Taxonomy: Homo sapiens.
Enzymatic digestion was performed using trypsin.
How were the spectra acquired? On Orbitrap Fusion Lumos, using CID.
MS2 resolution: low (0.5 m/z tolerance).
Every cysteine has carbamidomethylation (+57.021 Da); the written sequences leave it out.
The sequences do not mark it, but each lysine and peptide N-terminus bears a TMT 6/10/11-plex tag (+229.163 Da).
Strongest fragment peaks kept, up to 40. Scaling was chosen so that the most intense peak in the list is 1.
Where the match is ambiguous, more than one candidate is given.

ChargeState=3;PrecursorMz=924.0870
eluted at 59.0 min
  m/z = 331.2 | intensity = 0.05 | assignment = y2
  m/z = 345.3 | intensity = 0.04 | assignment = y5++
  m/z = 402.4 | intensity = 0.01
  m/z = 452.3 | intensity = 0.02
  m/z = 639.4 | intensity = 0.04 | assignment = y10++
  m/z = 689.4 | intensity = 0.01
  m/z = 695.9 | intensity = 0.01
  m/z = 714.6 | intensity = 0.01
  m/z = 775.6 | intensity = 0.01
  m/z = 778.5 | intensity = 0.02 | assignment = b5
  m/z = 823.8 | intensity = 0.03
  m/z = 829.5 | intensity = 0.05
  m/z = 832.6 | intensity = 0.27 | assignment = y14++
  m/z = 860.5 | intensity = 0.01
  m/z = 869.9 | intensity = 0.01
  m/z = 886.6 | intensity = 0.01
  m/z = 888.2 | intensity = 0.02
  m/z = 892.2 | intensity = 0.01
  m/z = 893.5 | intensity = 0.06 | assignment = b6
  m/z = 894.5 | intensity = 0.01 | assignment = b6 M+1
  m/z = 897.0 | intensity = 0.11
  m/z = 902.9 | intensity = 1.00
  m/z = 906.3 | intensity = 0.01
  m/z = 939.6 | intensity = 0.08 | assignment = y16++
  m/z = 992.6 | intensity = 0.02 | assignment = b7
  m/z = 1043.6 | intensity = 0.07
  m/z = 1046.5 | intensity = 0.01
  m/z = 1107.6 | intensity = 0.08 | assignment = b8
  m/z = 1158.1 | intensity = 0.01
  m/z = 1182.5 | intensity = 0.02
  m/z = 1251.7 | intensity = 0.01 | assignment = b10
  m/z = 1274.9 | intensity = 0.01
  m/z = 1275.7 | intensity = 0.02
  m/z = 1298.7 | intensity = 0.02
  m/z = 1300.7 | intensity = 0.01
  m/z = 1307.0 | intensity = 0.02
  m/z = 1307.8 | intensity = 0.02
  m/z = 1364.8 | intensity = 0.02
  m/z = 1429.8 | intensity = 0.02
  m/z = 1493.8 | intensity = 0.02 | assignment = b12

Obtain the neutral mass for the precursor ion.
The expression (m/z − 1.00728) × 3 evaluates to 2769.239 Da.

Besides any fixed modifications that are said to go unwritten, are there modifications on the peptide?
Yes, modified as follows: oxidation on M2.

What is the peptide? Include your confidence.
SM(ox)SQVDVDSGIENMEVDENDRR - 0.99

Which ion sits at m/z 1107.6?
m/z 1107.6 represents b8, namely the first 8 residues (SMSQVDVD), charge 1+.

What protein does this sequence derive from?
Ubiquitin conjugation factor E4 B (UBE4B, O95155), residues 116 to 137.

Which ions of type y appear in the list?
y2, y5, y10, y14 and y16.